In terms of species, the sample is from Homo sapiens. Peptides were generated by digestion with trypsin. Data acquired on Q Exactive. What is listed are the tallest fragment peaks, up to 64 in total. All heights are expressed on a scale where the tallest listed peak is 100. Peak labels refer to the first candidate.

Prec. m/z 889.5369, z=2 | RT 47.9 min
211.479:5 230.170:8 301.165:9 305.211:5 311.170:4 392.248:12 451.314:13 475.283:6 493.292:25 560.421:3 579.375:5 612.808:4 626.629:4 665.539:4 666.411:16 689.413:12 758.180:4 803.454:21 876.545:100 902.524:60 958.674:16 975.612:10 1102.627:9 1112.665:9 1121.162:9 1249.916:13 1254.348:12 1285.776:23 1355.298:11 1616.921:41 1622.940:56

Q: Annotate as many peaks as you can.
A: 451.314 (y(1) +K(+304.21)), 579.375 (y(2) +Q), 666.411 (y(3) +S), 876.545 (y(5) +PI), 975.612 (y(6) +V), 1285.776 (y(9) +PVN), 392.248 (b(1) +(+304.21)-S), 493.292 (b(2) +T), 689.413 (b(4) +PV), 803.454 (b(5) +N), 902.524 (b(6) +V), 1112.665 (b(8) +PI), 475.283 (b(2)-H2O), 311.170 (internal PVN), 305.211 (intact tag)

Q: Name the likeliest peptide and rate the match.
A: (+304.21)-STPVNVPISQK(+304.21)
Confidence: almost certain

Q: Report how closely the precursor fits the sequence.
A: Compared with the calculated m/z (889.5370), the error amounts to -0.1 ppm.

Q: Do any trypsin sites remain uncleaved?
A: No missed cleavages.